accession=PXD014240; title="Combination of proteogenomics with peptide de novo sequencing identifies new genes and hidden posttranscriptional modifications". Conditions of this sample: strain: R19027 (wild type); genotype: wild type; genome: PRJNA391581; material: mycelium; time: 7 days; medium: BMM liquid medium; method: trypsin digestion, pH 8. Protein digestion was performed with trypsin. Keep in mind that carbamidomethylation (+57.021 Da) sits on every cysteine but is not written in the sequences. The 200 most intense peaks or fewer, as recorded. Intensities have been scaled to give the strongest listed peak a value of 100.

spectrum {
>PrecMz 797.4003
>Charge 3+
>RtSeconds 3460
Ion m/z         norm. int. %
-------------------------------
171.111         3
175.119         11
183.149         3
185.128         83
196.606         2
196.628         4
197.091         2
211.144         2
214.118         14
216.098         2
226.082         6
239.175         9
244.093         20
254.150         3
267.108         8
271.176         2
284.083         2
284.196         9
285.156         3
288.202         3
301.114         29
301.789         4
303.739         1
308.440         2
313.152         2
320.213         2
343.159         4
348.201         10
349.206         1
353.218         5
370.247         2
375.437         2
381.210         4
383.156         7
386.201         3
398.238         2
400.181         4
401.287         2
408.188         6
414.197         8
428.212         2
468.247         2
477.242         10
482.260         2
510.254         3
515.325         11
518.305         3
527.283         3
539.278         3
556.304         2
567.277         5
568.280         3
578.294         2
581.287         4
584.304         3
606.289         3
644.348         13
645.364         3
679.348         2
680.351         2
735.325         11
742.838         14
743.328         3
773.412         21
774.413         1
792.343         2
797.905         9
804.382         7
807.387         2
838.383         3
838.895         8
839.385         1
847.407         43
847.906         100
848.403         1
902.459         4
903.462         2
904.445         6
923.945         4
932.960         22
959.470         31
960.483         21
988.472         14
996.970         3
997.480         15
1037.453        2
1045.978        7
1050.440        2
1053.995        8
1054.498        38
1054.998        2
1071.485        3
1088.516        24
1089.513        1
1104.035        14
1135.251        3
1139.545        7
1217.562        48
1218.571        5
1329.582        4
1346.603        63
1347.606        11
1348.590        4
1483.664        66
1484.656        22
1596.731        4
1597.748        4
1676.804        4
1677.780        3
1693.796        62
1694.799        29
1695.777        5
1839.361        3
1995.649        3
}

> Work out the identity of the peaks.
175.119 [y1 +R], 288.202 [y2 +L], 401.287 [y3 +L], 515.325 [y4 +N], 773.412 [y6 +EE], 902.459 [y7 +E], 959.470 [y8 +G], 1088.516 [y9 +E], 1217.562 [y10 +E], 1346.603 [y11 +E], 1483.664 [y12 +H], 1596.731 [y13 +L], 1693.796 [y14 +P], 847.407 [y14^2], 996.970 [y17^2 +EGI], 1053.995 [y18^2 +N], 185.128 [b2 +LA], 284.196 [b3 +V], 398.238 [b4 +N], 527.283 [b5 +E], 584.304 [b6 +G], 271.176 [y2-NH3], 1071.485 [y9-NH3], 1329.582 [y11-NH3], 838.895 [y14-NH3^2], 923.945 [y16-NH3^2], 988.472 [y17-NH3^2], 381.210 [b4-NH3], 510.254 [b5-NH3], 567.277 [b6-NH3], 556.304 [a6], 171.111 [internal AV], 183.149 [internal IP-CO], 211.144 [internal IP], 214.118 [internal VN], 216.098 [internal NE-CO], 226.082 [internal NE-H2O], 244.093 [internal NE], 267.108 [internal HE], 285.156 [internal AVN], 301.114 [internal NEG], 343.159 [internal VNE], 348.201 [internal PLH], 400.181 [internal VNEG], 414.197 [internal AVNE], 477.242 [internal PLHE], 606.289 [internal PLHEE], 735.325 [internal PLHEEE], 349.206 [internal PLH+i], 568.280 [b6-NH3+i], 774.413 [y6+i], 903.462 [y7+i], 1089.513 [y9+i], 1218.571 [y10+i], 1347.606 [y11+i], 1484.656 [y12+i], 1597.748 [y13+i], 1694.799 [y14+i]

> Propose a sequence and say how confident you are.
LAVNEGIPLHEEEGEEENLLR
Confidence in the match: 99%